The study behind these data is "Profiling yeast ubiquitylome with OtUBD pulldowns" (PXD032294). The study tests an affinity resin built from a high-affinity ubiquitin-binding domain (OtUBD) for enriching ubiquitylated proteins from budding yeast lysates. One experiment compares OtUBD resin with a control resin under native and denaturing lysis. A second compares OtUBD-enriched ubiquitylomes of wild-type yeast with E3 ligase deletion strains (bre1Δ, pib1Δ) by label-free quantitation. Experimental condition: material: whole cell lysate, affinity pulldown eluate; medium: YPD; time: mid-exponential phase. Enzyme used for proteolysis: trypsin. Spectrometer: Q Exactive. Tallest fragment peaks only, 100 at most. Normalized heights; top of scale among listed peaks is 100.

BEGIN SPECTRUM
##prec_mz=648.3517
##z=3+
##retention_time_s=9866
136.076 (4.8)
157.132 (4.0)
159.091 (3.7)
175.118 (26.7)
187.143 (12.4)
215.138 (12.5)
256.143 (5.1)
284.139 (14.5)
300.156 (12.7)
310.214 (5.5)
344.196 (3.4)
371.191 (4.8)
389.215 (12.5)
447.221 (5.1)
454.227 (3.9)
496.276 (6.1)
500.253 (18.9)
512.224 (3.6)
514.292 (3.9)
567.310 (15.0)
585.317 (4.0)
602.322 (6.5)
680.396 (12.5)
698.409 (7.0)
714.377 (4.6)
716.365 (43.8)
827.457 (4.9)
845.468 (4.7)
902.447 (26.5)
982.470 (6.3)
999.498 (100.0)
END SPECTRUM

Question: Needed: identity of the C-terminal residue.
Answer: The residue is arginine (R).

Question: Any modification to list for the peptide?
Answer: No modifications to list.

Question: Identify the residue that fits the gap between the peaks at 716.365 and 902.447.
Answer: Gap: 186.082 | Match: tryptophan (W) | Residue mass: 186.079

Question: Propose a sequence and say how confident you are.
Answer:
- LTIADLAFVPWNNVVDR (confidence 0.99)

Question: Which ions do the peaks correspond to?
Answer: immonium W (159.091); y1+ (175.118); a2+ (187.143); b2+ (215.138); int(PW-CO) (256.143); int(PW) (284.139); int(IAD) (300.156); b3-H2O+ (310.214); int(FVP) (344.196); int(ADLA) (371.191); y3+ (389.215); int(DLAF) (447.221); b5-H2O+ (496.276); y8++ (500.253); int(PWNN) (512.224); b5+ (514.292); y5+ (602.322); b7-H2O+ (680.396); b7+ (698.409); y6+ (716.365); b8-H2O+ (827.457); b8+ (845.468); y7+ (902.447); y8-NH3+ (982.470); y8+ (999.498)

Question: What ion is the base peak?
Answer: m/z 999.498 corresponds to y8+, i.e. the last 8 residues (PWNNVVDR), charge 1+.

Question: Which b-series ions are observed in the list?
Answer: b2, b5, b7 and b8.

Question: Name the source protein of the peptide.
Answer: Transcriptional regulator URE2 (URE2, P23202), residues 306 to 322.

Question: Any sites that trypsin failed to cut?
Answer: None.